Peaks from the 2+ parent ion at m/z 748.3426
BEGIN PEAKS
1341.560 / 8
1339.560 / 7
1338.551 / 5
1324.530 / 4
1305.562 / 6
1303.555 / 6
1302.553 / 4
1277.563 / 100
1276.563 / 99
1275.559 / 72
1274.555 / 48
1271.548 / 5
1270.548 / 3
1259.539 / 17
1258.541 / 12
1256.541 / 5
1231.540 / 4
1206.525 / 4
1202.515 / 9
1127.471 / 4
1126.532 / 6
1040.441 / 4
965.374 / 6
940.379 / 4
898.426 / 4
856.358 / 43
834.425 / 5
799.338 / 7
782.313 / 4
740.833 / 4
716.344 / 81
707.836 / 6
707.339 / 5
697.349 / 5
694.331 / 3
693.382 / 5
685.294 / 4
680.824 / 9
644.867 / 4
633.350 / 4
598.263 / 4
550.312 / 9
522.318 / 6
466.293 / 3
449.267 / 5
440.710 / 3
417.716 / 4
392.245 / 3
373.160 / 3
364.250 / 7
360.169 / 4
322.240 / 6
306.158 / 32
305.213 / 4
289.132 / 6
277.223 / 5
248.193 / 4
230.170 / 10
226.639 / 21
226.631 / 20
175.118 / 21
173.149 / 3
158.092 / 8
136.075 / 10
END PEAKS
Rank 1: [TMTpro]-SGTM[Oxidation]NSYEMR [very strong]
Mods: a TMTpro tag on the N-terminus and oxidation on M4; Elemental formula: C54[13C]7H99N15[15N]2O22S2; Monoisotopic mass: 1494.6768 Da; Precursor error: -4.1 ppm; Bonds covered: 8 of 9; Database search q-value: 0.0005; Source protein: Calpain-2 catalytic subunit (Capn2, O08529); Neutral mass: 1494.671 Da
Fragment ions: {"y1": 175.12, "y2": 306.16, "y4": 598.26, "y5": 685.29, "y6": 799.34, "b1": 392.25, "b2": 449.27, "b3": 550.31, "b4": 697.35, "b6": 898.43, "y1-NH3": 158.09, "y2-NH3": 289.13, "y6-NH3": 782.31, "y9-CH4SO": 1040.44, "b4-CH4SO": 633.35, "b6-CH4SO": 834.43, "b8-CH4SO": 1126.53, "b9-H2O": 1303.56, "a1": 364.25, "a3": 522.32, "precursor-CH4SO++": 716.34, "Imm-Y": 136.08, "whole tag": 305.21}

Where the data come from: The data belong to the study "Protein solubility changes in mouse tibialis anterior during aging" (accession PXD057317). Biological source: Mus musculus. The study examines age-related changes in protein solubility (the insoluble proteome) in mouse tibialis anterior muscle. Soluble and insoluble tissue fractions from mice of different ages were labelled with 18-plex TMT, pooled, and fractionated before LC-MS/MS. Conditions of this sample: material: tibialis anterior muscle; fraction: 54. Proteolysis: trypsin. How were the spectra acquired? On Orbitrap Exploris 480, using HCD.